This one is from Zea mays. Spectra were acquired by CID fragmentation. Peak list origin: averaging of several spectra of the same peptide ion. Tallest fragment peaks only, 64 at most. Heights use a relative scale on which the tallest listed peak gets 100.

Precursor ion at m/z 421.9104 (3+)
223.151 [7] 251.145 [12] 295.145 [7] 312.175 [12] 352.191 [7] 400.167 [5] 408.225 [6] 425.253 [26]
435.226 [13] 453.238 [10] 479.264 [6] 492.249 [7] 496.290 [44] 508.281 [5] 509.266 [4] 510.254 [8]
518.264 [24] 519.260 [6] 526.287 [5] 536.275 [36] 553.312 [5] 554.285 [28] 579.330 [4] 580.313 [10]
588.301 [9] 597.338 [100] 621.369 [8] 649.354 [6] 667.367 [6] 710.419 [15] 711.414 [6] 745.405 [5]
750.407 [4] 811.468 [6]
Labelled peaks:
223.15,a2
251.15,b2
295.15,y2-NH3
312.18,y2
352.19,b3
408.23,y3-NH3
425.25,y3
435.23,b4-H2O
453.24,b4
479.26,y4-NH3
496.29,y4
526.29,a5
536.28,b5-H2O
554.29,b5
579.33,y5-H2O
580.31,y5-NH3
597.34,y5
649.35,b6-H2O
667.37,b6
710.42,y6
711.41,y6 13C
750.41,b7-H2O
811.47,y7
Suggested sequence: HITTTITALHR, probability 99%
Mods: none; Molecular formula: C55H94N18O16; Theoretical neutral mass: 1262.7095 Da